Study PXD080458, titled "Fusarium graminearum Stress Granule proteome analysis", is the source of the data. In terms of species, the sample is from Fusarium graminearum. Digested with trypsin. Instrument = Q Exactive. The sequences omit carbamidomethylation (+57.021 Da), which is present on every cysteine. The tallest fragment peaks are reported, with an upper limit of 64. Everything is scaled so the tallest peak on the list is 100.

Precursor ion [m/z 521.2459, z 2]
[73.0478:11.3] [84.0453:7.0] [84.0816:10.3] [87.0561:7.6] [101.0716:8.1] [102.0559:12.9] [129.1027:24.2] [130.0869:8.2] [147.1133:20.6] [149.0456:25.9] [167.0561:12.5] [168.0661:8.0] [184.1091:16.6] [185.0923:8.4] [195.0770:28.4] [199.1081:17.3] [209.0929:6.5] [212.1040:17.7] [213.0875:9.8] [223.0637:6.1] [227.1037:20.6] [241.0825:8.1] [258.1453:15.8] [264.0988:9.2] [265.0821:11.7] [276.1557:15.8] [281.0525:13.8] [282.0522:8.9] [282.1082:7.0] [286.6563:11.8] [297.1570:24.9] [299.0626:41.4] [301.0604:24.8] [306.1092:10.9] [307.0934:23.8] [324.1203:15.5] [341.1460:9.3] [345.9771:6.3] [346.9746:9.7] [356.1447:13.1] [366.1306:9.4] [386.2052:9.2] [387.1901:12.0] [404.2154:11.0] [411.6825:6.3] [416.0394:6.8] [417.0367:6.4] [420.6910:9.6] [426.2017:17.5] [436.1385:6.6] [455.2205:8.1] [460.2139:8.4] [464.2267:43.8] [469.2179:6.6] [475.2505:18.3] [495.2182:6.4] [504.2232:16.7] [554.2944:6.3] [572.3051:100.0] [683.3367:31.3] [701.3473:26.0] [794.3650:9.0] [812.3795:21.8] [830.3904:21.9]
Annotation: 84.05 E-H2O immonium; 84.08 K-NH3 immonium; 87.06 a1; 101.07 Q immonium; 102.06 E immonium; 129.10 y1-H2O; 130.09 y1-NH3; 147.11 y1; 184.11 a2; 195.08 b2-NH3; 199.11 internal PE-CO; 209.09 internal PE-H2O; 212.10 b2; 227.10 internal PE; 258.15 y2-H2O; 276.16 y2; 286.66 y5++; 297.16 internal PAQ; 324.12 b3-NH3; 341.15 b3; 356.14 internal PEE; 386.21 y3-H2O; 387.19 y3-NH3; 404.22 y3; 426.20 internal EPAQ; 455.22 y8-H2O++; 464.23 y8++; 475.25 y4; 554.29 y5-H2O; 572.31 y5; 683.34 y6-H2O; 701.35 y6; 812.38 y7-H2O; 830.39 y7
Best hit: NPEEPAQEK [almost certain, 99%]
PTMs: none
Chemical formula: C43H68N12O18
Monoisotopic mass: 1040.4775 Da
Bonds covered: 8 of 8
Protein: Major facilitator superfamily transporter (FUG_LOCUS179081, A0A2H3GPJ4)
Location: 328-336
Protein's organism: Gibberella zeae
Order not fixed by the main ion series: none